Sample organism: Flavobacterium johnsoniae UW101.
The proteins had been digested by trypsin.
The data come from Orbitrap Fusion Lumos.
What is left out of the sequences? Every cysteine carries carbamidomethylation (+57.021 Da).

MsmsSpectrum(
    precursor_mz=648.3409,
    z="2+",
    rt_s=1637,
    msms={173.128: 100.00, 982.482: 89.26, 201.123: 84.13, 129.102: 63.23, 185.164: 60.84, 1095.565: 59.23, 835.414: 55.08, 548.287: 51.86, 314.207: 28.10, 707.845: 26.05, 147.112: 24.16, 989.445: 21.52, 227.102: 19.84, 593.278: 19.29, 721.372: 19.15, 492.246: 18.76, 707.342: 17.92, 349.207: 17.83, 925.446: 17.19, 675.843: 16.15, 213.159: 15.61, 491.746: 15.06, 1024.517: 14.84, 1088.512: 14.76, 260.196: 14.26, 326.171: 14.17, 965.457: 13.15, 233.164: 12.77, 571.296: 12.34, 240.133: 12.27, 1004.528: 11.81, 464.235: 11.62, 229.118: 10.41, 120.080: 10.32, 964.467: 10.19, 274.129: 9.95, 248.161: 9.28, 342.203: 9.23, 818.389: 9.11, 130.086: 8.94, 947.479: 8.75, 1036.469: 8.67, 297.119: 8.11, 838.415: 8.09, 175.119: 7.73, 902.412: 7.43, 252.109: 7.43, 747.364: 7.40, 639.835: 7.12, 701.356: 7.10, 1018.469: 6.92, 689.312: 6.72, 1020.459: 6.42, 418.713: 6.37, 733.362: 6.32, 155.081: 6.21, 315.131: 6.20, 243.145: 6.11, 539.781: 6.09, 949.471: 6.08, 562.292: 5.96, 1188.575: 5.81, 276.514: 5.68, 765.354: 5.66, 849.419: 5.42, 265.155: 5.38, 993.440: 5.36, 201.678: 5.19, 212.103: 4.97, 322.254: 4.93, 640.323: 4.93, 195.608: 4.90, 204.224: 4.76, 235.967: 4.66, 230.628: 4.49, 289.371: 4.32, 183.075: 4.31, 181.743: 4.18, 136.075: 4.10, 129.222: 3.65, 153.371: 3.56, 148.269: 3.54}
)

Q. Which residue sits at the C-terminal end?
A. Lysine, written K.

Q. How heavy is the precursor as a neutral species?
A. A neutral mass of 1294.667 Da follows from (m/z − 1.00728) × 2.

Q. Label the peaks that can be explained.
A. {"y1": 147.112, "y2": 248.161, "y3": 349.207, "y4": 464.235, "y5": 593.278, "y6": 721.372, "y7": 835.414, "y8": 982.482, "y8 2+": 491.746, "y9": 1095.565, "y9 2+": 548.287, "b2": 201.123, "b3": 314.207, "b8": 947.479, "y1-H2O": 129.102, "y1-NH3": 130.086, "y7-NH3": 818.389, "y8-H2O": 964.467, "y8-NH3": 965.457, "a2": 173.128, "p-NH3 2+": 639.835, "int NK": 243.145, "imm. F": 120.080}

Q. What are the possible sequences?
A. SLLFNKEDTTK (very high, 99%)
Likely also present: IVEANPEVVSHNM(+15.99)ETVR (3+), giving y1 175.119, b2 213.159, b3 342.203, y6 765.354, y7 902.412, y8 989.445, y9 1088.512